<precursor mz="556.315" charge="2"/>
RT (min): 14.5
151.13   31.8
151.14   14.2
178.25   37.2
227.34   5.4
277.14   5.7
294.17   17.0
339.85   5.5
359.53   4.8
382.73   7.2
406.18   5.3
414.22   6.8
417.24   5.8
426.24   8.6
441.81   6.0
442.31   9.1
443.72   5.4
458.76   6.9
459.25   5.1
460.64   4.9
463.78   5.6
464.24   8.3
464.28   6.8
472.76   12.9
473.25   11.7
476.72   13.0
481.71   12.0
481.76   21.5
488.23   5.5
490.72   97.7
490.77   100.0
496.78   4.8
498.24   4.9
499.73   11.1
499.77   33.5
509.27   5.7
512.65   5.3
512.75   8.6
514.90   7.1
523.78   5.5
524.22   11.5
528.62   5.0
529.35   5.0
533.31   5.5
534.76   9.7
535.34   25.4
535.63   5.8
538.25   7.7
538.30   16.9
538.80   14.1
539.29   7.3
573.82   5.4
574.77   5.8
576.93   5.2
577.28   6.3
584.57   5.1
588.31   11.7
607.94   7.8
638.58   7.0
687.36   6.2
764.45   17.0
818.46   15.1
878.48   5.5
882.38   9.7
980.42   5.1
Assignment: HRLKTQSEL
Est. probability: 98%
Elemental formula: C47H82N16O15
Share of listed intensity explained: 29%
Backbone bonds with an ion: 5 of 8
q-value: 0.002
Source protein: HAUS augmin-like complex subunit 4 (HAUS4, Q9H6D7)
Organism: Homo sapiens
Order not shown by the fragments: H1-R2, L3-K4, T5-Q6
Fragment ions: y5 (577.28) | y7 (818.46) | b2 (294.17) | b4 (535.34) | b6 (764.45) | b6++ (382.73) | b7++ (426.24) | b8++ (490.77) | y6-H2O (687.36) | b2-NH3 (277.14) | b7-H2O++ (417.24) | b8-H2O++ (481.76)

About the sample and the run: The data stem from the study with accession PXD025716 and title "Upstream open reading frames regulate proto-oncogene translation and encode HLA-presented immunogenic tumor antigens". The sample was sourced from Homo sapiens. Immunopeptidome study searching for HLA class I ligands derived from upstream open reading frames (uORFs) in malignant and benign tissues to find tumor-associated antigens. This deposit holds only benign CD34-enriched hematopoietic progenitor cells from five donors, each measured in 3 to 5 technical replicate injections. The sample: material: CD34-enriched hematopoietic progenitor cells from mobilized blood; clinical group: benign (no hematological malignancy); extract: HLA class I peptides (W6/32 immunoaffinity); method: nano-LC-MS/MS, Orbitrap Fusion Lumos, CID, positive. Digestion protocol: none (no protease). How were the ions fragmented? By CID.